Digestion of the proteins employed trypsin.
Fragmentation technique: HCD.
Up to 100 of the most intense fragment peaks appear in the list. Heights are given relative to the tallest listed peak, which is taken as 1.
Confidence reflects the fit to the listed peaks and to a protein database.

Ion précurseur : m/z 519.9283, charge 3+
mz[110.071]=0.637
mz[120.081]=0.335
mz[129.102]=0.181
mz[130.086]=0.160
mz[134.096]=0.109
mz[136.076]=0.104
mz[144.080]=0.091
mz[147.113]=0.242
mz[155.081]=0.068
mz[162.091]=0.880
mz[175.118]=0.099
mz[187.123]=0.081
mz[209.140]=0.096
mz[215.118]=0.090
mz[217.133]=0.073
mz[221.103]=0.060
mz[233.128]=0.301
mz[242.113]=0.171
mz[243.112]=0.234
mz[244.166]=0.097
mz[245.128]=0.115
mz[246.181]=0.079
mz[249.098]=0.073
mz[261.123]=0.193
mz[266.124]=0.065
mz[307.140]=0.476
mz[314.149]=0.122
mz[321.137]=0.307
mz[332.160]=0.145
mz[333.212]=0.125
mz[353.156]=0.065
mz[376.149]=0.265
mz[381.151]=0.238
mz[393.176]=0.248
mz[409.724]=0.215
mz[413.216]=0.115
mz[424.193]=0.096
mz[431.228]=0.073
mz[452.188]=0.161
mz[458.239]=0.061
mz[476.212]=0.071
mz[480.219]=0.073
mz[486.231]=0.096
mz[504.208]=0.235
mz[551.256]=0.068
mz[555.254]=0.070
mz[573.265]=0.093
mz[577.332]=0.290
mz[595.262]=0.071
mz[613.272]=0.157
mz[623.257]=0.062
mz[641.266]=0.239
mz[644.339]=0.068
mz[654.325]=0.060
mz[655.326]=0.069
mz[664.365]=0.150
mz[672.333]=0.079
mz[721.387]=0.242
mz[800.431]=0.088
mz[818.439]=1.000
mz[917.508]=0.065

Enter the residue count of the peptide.
A total of 14 residues.

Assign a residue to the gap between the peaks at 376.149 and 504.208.
The separation is 128.059, consistent with glutamine (Q) at residue mass 128.059.

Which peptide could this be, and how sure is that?
- [+42.0106]-FADQHVPGSPFSVK (99%)

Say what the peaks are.
imm H 110.071
imm F 120.081
y1-H2O+ 129.102
y1-NH3+ 130.086
y1+ 147.113
PG internal 155.081
a1+ 162.091
PF-CO internal 217.133
a2+ 233.128
PGS internal 242.113
b2-H2O+ 243.112
PF internal 245.128
y2+ 246.181
b2+ 261.123
QH internal 266.124
SPF-H2O internal 314.149
b5++ 321.137
SPF internal 332.160
y3+ 333.212
b3+ 376.149
DQH internal 381.151
y8++ 409.724
PFSV internal 431.228
ADQH internal 452.188
a4+ 476.212
DQHV internal 480.219
PGSPF internal 486.231
b4+ 504.208
PGSPFS internal 573.265
y5+ 577.332
a5+ 613.272
b5-H2O+ 623.257
b5+ 641.266
y6+ 664.365
y7+ 721.387
y8-H2O+ 800.431
y8+ 818.439
y9+ 917.508

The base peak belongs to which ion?
The peak at m/z 818.439 is assigned to y8+, which represents the last 8 residues (PGSPFSVK), charge 1+.

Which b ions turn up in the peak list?
b2, b3, b4 and b5.

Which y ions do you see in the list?
y1, y2, y3, y5, y6, y7, y8 and y9.